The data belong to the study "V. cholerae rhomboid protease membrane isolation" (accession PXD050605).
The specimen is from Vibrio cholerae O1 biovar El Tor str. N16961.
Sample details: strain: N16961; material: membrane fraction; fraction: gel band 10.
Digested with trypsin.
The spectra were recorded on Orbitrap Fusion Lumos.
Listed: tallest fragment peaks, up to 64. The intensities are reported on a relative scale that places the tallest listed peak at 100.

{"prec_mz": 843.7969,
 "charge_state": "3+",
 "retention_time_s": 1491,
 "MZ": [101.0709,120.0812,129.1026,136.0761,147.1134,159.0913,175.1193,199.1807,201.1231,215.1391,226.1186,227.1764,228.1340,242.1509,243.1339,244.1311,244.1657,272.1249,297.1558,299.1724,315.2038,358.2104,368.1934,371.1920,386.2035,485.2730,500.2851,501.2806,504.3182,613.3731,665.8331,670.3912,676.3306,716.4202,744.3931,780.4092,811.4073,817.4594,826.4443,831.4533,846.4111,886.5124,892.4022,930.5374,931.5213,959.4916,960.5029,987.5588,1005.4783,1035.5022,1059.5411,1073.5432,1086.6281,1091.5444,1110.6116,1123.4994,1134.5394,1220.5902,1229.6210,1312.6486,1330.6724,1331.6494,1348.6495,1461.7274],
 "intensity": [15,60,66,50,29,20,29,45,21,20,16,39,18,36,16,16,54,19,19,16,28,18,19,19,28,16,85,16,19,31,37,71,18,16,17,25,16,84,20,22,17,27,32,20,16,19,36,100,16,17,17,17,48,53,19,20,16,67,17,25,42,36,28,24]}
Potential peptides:
  GVSAAVAMADKLDTIVGIFGIGQAPK	99%
PTMs: none; Monoisotopic mass: 2528.3672 Da; Precursor error: +0.6 ppm; Matched intensity: 55%; Bond coverage: 16 of 25; Taxon: Vibrio cholerae; Residues whose order the peaks leave open: G1-S3, A7-A9, D10-D13, G22-Q23
Annotated peaks: {"y1": 147.1134, "y2": 244.1657, "y3": 315.2038, "y5": 500.2851, "y6": 613.3731, "y7": 670.3912, "y8": 817.4594, "y9": 930.5374, "y10": 987.5588, "y11": 1086.6281, "y17^2": 886.5124, "b3": 244.1311, "b5": 386.2035, "b6": 485.2730, "b13": 1229.6210, "b14": 1330.6724, "b14^2": 665.8331, "b3-H2O": 226.1186, "b4-H2O": 297.1558, "b5-H2O": 368.1934, "b14-H2O": 1312.6486, "a2": 129.1026, "a5": 358.2104, "int TI": 215.1391, "int GIG": 228.1340, "int AAV": 242.1509, "int IGQ": 299.1724, "immonium Q": 101.0709, "immonium F": 120.0812}